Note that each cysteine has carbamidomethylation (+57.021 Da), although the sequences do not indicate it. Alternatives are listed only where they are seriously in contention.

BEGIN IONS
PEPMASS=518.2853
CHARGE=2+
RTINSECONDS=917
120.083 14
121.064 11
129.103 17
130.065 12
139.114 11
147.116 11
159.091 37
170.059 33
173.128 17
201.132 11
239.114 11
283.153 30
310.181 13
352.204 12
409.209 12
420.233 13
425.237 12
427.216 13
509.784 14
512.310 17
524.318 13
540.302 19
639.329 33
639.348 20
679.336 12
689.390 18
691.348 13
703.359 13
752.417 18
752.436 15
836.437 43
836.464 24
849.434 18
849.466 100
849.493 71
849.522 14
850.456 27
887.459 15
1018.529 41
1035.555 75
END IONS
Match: WPLDTLYK (confidence 99%)
Calculated monoisotopic mass: 1034.5437 Da; Error: +11.9 ppm; Bond coverage: 5 of 7; Source protein: NADH dehydrogenase [ubiquinone] 1 beta subcomplex subunit 6 (A0A0K0EI70); Taxon: Strongyloides stercoralis
Annotated peaks:
| m/z | ion |
|---|---|
| 129.10 | y1-H2O |
| 159.09 | immonium W |
| 310.18 | y2 |
| 425.24 | y7++ |
| 427.22 | internal PLDT |
| 524.32 | y4 |
| 540.30 | internal PLDTL |
| 639.33 | y5 |
| 703.36 | internal PLDTLY |
| 752.42 | y6 |
| 849.47 | y7 |

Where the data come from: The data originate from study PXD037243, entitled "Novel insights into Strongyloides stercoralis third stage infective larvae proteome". This one is from Strongyloides stercoralis. Conditions of this sample: material: infective third-stage larvae (iL3); time: 3 days agar plate culture; extract: RapiGest SF in TEAB lysate, tryptic digest. Digestion enzyme: trypsin. Instrument: TripleTOF 5600.